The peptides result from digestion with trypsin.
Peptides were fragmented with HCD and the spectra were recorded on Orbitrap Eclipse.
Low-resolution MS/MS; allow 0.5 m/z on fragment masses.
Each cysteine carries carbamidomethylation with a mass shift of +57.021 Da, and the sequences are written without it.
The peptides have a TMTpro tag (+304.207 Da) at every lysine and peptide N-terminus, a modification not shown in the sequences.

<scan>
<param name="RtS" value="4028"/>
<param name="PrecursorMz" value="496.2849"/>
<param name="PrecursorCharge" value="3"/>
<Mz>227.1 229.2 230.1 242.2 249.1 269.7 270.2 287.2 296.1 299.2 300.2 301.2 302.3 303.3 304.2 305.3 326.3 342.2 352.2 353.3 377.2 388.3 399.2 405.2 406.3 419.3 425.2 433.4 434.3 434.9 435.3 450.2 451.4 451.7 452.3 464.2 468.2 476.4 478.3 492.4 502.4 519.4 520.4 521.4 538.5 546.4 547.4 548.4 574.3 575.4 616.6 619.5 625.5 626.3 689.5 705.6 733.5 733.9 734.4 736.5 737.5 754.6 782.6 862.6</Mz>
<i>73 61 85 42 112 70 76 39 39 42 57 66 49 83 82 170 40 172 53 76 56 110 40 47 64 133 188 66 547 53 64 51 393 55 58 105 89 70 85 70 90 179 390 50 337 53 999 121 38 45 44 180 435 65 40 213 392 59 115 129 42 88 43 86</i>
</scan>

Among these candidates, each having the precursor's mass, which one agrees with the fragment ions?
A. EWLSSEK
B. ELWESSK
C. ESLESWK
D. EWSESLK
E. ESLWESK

Choose B, ELWESSK.

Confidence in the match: 98%
Fragment assignments: a1 (406.3) | y1-18 (433.4) | b1 (434.3) | y1 (451.4) | y2 (538.5) | b2 (547.4) | b2 iso1 (548.4) | y3 (625.5) | y3 iso1 (626.3) | a3 (705.6) | b3 (733.5) | y4-18 (736.5) | y4 (754.6) | b4 (862.6)